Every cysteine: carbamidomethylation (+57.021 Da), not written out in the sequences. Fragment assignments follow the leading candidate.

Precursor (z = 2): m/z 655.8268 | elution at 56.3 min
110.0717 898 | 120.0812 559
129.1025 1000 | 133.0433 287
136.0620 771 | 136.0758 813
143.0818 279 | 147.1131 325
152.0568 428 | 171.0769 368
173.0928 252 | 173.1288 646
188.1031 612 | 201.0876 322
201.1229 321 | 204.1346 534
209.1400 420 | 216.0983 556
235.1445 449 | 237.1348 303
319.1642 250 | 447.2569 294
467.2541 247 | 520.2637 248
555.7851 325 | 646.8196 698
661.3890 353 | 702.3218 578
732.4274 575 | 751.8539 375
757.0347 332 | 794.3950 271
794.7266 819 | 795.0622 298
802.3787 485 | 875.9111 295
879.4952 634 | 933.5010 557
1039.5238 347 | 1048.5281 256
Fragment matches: [(120.0812, "immonium F"), (129.1025, "y1-H2O"), (133.0433, "immonium C(cam)"), (147.1131, "y1"), (173.0928, "a2"), (201.0876, "b2"), (204.1346, "y2"), (319.1642, "y3"), (447.2569, "y4"), (520.2637, "y9++"), (555.7851, "y10++"), (646.8196, "p-H2O++"), (661.3890, "y6"), (732.4274, "y7"), (879.4952, "y8"), (1039.5238, "y9")]
Peptide call: EAACFATIKDGK, 99%
Mods: only the fixed ones
Calculated monoisotopic mass: 1309.6336 Da
Intensity explained: 38%
Backbone bonds with an ion: 9 of 11
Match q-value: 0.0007
Species: Mus musculus
Neutral mass: 1309.639 Da
Termini: one end was not made by the enzyme

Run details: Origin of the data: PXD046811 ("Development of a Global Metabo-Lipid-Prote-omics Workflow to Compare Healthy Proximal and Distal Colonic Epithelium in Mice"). The sample material stems from Mus musculus. The sample: genotype: wild type; health: healthy. Protease used: trypsin. Mass spectrometer Q Exactive HF-X, fragmentation HCD.